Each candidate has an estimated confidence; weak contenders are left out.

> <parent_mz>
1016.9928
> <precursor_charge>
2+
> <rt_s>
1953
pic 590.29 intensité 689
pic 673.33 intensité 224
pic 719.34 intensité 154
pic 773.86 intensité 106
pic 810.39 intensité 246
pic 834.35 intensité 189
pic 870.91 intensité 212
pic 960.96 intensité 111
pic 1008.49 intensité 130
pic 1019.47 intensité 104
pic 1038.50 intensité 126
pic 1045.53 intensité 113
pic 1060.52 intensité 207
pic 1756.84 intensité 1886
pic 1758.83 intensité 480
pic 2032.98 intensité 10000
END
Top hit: IYPNNAHYLIDEPNTMK, highly likely, 90%
Modified residues: none
Chemical formula: C91H137N23O28S
Monoisotopic mass: 2031.9724 Da
Intensity explained: 90%
Source protein: Esterase lipase family protein FzeB (fzeB, A0A0H3CDE1)
Species: Caulobacter vibrioides
Order not fixed by the main ion series: I1-Y2, P3-A6, L9-D11, P13-K17
Peak identities:
590.29	y_5
719.34	y_6
1060.52	y_9
1756.84	y_15
673.33	b_6
810.39	b_7
1008.49	p-NH3++
2032.98	p

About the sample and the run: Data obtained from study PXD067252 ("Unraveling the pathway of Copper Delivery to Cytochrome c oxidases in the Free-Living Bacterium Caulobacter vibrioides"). The sample originates from Caulobacter vibrioides NA1000. Conditions of this sample: strain: NA1000; material: whole cells. Proteins were proteolysed with trypsin. Source instrument: timsTOF Pro.